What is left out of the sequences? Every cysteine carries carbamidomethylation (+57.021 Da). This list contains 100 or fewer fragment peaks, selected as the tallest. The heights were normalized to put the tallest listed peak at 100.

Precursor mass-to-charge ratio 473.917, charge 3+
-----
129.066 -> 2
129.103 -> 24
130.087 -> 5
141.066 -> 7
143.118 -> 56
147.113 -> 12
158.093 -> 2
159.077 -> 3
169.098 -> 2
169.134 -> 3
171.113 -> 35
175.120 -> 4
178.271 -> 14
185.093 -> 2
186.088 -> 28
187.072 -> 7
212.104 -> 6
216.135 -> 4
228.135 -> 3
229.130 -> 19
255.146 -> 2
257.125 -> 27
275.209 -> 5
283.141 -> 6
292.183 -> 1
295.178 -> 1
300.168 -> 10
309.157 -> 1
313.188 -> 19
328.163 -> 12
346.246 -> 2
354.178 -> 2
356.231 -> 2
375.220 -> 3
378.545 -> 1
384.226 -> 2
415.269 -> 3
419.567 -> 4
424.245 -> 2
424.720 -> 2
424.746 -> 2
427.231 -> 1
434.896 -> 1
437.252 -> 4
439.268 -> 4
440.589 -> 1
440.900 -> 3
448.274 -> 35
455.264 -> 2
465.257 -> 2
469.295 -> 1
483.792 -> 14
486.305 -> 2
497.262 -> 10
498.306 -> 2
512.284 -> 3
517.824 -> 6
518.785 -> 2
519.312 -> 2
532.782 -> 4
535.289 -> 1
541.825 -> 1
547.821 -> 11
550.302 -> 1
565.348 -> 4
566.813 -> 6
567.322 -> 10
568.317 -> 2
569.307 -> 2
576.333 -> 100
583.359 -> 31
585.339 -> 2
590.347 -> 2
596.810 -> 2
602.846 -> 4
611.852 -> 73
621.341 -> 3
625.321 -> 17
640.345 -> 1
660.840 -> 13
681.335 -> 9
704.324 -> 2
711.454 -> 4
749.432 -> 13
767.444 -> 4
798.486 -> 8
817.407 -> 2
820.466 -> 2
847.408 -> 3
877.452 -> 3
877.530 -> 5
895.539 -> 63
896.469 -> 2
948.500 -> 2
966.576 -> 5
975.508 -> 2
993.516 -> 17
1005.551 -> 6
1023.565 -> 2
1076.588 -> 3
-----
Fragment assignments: {"AG internal": 129.066, "y1-H2O": 129.103, "y1-NH3": 130.087, "a2": 143.118, "y1": 147.113, "AP internal": 169.098, "b2": 171.113, "PS internal": 185.093, "AGG internal": 186.088, "SK internal": 216.135, "b3": 228.135, "y4²⁺": 257.125, "y2": 275.209, "y6-H3PO4²⁺": 292.183, "PSK-H2O internal": 295.178, "PSK internal": 313.188, "y3": 346.246, "y7-H3PO4²⁺": 356.231, "APSK internal": 384.226, "y4-H3PO4": 415.269, "b6": 427.231, "y14³⁺": 440.900, "y9-H3PO4²⁺": 448.274, "y10-H3PO4²⁺": 483.792, "y5-H3PO4": 486.305, "y9²⁺": 497.262, "y11-H3PO4²⁺": 519.312, "y10²⁺": 532.782, "y12-H3PO4²⁺": 547.821, "y13-H3PO4²⁺": 576.333, "y6-H3PO4": 583.359, "y12²⁺": 596.810, "y14-H3PO4²⁺": 611.852, "y13²⁺": 625.321, "y14²⁺": 660.840, "y6": 681.335, "y7-H3PO4": 711.454, "y8-H3PO4": 798.486, "y9-H3PO4": 895.539, "y8": 896.469, "y10-H3PO4": 966.576, "y9-H2O": 975.508, "y9": 993.516}
Candidate: VAGGAAPSKPAS(+79.97)AKK (99%)
Intensity explained: 75% | Bonds covered: 11 of 14 | Precursor neutral mass: 1418.729 Da | Residues the ladder does not order: G4-A5, S8-K9, P10-A11

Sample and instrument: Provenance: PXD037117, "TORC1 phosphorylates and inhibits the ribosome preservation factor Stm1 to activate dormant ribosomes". The study's record names Saccharomyces cerevisiae and Homo sapiens. Conditions of this sample: extract: phosphopeptides (Fe(III)-IMAC enrichment). Note that the instrument was Orbitrap Fusion Lumos.